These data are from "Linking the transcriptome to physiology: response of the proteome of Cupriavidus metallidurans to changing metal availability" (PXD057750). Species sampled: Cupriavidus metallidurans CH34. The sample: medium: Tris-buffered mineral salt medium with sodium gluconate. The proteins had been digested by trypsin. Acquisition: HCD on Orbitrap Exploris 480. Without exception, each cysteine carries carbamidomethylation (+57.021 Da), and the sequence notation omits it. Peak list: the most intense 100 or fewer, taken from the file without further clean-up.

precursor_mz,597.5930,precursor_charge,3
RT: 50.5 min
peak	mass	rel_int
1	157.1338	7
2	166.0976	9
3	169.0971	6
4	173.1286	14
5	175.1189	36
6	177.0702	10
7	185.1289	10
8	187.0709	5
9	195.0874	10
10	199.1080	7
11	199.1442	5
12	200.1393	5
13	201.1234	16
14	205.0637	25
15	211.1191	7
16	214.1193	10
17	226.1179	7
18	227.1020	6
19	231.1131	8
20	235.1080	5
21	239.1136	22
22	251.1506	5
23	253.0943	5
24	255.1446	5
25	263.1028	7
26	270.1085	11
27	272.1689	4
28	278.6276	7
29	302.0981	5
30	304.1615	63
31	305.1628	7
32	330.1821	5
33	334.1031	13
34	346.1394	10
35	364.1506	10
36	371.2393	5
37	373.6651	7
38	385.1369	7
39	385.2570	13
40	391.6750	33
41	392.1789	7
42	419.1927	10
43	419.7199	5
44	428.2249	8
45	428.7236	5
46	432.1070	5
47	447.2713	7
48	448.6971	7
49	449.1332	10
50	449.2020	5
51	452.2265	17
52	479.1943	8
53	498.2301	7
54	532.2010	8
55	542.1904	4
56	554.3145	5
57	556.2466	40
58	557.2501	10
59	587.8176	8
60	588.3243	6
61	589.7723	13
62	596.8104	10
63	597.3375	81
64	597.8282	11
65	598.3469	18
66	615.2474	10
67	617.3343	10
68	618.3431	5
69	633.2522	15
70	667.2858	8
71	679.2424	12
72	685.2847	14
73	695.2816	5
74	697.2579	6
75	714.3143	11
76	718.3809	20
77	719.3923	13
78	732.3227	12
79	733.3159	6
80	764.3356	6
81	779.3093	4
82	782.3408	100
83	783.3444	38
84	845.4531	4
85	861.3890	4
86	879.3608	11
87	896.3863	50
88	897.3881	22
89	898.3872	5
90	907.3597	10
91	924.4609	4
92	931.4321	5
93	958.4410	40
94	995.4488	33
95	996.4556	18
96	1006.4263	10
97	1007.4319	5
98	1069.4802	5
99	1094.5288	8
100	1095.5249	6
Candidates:
#1 M[+15.9949]GEDFTVVNPEHDER	0.99
Error: -0.3 ppm
Organism: Cupriavidus metallidurans
Precursor neutral mass: 1789.757 Da
Stretches of unproven order: M1-G2, F5-T6
Explained peaks: 173.1286 int. TV-28, 175.1189 y1, 177.0702 a2, 187.0709 int. GE, 199.1080 int. PE-28, 199.1442 int. VV, 201.1234 int. TV, 205.0637 b2, 214.1193 int. VN, 227.1020 int. PE, 235.1080 int. DF-28, 253.0943 int. HD, 263.1028 int. DF, 270.1085 b3-64, 278.6276 y4^2, 302.0981 int. GED, 304.1615 y2, 305.1628 y2+i, 334.1031 b3, 346.1394 int. DFT-18, 364.1506 int. DFT, 385.1369 b4-64, 391.6750 y6^2, 392.1789 y6^2+i, 419.1927 y3, 448.6971 y7^2, 449.1332 b4, 449.2020 y7^2+i, 498.2301 y8^2, 532.2010 b5-64, 556.2466 y4, 557.2501 y4+i, 589.7723 y10-17^2, 633.2522 b6-64, 667.2858 y5-18, 679.2424 b6-18, 685.2847 y5, 732.3227 b7-64, 764.3356 y6-18, 782.3408 y6, 783.3444 y6+i, 879.3608 y7-17, 896.3863 y7, 897.3881 y7+i, 898.3872 y7+2i, 995.4488 y8, 996.4556 y8+i, 1094.5288 y9, 1095.5249 y9+i